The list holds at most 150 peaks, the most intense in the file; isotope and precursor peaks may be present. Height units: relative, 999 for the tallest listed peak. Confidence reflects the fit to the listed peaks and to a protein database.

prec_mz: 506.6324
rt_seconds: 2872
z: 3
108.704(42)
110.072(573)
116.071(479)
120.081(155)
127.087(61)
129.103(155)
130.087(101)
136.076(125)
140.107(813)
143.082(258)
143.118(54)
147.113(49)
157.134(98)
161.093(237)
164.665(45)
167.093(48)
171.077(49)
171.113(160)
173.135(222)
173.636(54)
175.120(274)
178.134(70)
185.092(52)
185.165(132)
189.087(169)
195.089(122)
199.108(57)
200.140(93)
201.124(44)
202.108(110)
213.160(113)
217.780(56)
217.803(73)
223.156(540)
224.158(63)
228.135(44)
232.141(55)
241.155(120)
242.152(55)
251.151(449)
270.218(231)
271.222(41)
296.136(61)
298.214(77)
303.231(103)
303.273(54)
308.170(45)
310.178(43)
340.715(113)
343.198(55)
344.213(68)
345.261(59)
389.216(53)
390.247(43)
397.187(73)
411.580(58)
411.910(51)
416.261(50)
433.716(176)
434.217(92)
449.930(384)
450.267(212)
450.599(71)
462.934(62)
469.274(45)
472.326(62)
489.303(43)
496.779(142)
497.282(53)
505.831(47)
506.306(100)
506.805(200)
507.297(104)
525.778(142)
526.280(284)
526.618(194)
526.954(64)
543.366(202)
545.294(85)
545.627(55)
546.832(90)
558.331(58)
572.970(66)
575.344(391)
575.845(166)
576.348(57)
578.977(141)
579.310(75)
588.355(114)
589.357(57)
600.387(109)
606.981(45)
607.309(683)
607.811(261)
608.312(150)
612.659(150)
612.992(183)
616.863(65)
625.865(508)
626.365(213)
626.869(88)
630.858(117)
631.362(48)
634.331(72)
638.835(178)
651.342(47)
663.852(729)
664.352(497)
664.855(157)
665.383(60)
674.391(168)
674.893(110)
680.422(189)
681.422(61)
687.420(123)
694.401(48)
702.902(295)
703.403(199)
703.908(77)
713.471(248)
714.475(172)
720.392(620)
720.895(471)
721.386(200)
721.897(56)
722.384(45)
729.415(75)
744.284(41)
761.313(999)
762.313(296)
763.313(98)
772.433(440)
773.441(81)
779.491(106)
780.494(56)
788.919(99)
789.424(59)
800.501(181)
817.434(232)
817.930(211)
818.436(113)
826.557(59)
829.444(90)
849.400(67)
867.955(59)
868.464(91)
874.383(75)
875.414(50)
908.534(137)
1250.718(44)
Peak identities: 175.120 [y1], 472.326 [y3], 543.366 [y4], 680.422 [y5], 340.715 [y5++], 779.491 [y6], 390.247 [y6++], 908.534 [y7], 546.832 [y8++], 575.344 [y9++], 1250.718 [y10], 625.865 [y10++], 674.391 [y11++], 449.930 [y11+++], 702.902 [y12++], 171.113 [b2], 616.863 [y10-H2O++], 665.383 [y11-H2O++], 721.386 [b7-H2O], 143.118 [a2], 308.170 [internal VHA], 343.198 [internal TGK(prop)], 506.306 [internal HALK(prop)], 110.072 [Imm-H], 450.267 [y11+++ M+1], 450.599 [y11+++ M+2], 575.845 [y9++ M+1], 576.348 [y9++ M+2], 626.365 [y10++ M+1], 626.869 [y10++ M+2], 674.893 [y11++ M+1], 681.422 [y5 M+1], 703.403 [y12++ M+1], 703.908 [y12++ M+2], 722.384 [b7-H2O M+1], 780.494 [y6 M+1]
Peptide call: LGPTGK(prop)EVHALK(prop)R
Confidence in the match: fairly confident
Modified residues: propionylation on K6 and propionylation on K12
Molecular formula: C68H116N20O19
Theoretical neutral mass: 1516.8726 Da
Bond coverage: 11 of 12
Neutral mass: 1516.875 Da
Order not fixed by the main ion series: L11-K12

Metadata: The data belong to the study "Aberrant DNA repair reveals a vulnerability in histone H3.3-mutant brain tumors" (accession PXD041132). Species of origin: Homo sapiens. Sample conditions: strain: U2OS; material: cells (histone gel bands from total extract). Protease used: trypsin. Instrument = Q Exactive HF; fragmentation = HCD.